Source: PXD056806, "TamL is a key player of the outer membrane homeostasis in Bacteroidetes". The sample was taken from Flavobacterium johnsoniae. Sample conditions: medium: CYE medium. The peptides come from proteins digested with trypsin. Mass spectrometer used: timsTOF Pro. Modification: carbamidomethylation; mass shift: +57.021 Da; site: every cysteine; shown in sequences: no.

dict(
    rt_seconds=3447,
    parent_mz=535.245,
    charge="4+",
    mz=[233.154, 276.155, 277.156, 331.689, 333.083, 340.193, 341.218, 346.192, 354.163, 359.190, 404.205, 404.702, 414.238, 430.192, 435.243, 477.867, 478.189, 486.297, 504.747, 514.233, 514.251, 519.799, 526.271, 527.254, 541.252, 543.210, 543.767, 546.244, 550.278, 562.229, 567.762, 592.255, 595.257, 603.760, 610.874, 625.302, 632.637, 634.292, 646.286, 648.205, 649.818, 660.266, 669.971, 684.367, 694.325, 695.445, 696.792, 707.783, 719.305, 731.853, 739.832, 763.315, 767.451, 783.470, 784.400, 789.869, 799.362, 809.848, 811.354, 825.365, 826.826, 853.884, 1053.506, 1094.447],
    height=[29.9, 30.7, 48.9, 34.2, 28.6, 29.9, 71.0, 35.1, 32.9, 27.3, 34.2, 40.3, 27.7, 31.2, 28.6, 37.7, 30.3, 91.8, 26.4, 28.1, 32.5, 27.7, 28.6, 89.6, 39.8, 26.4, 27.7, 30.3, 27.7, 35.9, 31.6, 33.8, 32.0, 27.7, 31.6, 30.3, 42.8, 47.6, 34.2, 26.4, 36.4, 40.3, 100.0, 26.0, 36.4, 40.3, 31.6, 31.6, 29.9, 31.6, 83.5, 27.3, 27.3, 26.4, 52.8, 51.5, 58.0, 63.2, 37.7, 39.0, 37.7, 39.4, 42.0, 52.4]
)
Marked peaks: 276.16 y2, 486.30 y4, 1053.51 y8, 527.25 y8^2+, 739.83 y11^2+, 853.88 y13^2+, 826.83 b13^2+, 784.40 y6-NH3, 660.27 b11-H2O^2+, 430.19 int DGKE
Best match: MDGKEVYFDHDWEPIEK, highly likely
Monoisotopic mass: 2136.9463 Da
Matched intensity: 22%
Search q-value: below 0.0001
Protein match: Biosynthetic peptidoglycan transglycosylase (mtgA, A0A1M5TH98)
Location: 76-92